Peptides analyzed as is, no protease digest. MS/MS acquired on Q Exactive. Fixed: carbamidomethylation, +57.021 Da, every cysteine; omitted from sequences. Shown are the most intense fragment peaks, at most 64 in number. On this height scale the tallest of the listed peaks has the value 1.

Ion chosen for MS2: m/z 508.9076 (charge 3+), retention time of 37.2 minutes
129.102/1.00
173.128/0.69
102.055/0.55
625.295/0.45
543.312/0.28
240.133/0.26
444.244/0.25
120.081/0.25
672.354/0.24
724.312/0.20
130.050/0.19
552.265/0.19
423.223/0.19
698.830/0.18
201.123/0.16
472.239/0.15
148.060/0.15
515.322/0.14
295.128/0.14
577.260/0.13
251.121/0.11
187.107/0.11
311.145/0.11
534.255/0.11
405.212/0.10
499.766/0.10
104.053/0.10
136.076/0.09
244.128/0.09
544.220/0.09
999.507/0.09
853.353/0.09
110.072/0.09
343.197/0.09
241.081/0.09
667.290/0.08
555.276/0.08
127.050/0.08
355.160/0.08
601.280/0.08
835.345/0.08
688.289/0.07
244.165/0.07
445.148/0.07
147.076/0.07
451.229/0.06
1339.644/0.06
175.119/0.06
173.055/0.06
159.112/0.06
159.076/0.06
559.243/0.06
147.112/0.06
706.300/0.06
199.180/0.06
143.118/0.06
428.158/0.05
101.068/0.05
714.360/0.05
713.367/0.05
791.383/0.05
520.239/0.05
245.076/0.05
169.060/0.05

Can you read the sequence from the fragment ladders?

The precursor, m/z 508.9076 with charge state 3+, has neutral mass 1523.701 Da.

y ladder, read from the C-terminal end, beginning with water plus a proton (19.018):
y1 148.060: +129.042 = E
y2 295.128: +147.068 = F
y3 423.223: +128.095 = K
y4 552.265: +129.042 = E
y5 667.290: +115.025 = D
y6 724.312: +57.022 = G
y7 853.353: +129.041 = E
MH+ - last y ion: 671.36 = residues not identified by this step

Beginning at a proton (1.007), read the b ions from the N-terminus:
b2 201.123: +200.116 = a gap that may be L/I + S, or T + V (this step gives no order)
b4 444.244: +243.121 = a gap that may be D + K, or R + S (this step gives no order)
b5 543.312: +99.068 = V
b6 672.354: +129.042 = E

These singly charged ions give only part of the sequence: [200.116 Da][243.121 Da]VEEGDEKFE.

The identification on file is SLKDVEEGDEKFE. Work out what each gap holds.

200.116 = SL (calculated 200.116)
243.121 = KD (calculated 243.122)
Whole peptide: calculated 1523.699 Da, measured 1523.701.

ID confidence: high
Ion assignments:
m/z 148.060: y1+
m/z 295.128: y2+
m/z 423.223: y3+
m/z 552.265: y4+
m/z 667.290: y5+
m/z 724.312: y6+
m/z 853.353: y7+
m/z 201.123: b2+
m/z 444.244: b4+
m/z 543.312: b5+
m/z 672.354: b6+
m/z 130.050: y1-H2O+
m/z 405.212: y3-H2O+
m/z 534.255: y4-H2O+
m/z 706.300: y6-H2O+
m/z 835.345: y7-H2O+
m/z 173.128: a2+
m/z 343.197: KDV internal
m/z 472.239: KDVE internal
m/z 520.239: DEKF internal
m/z 102.055: imm(E)
m/z 120.081: imm(F)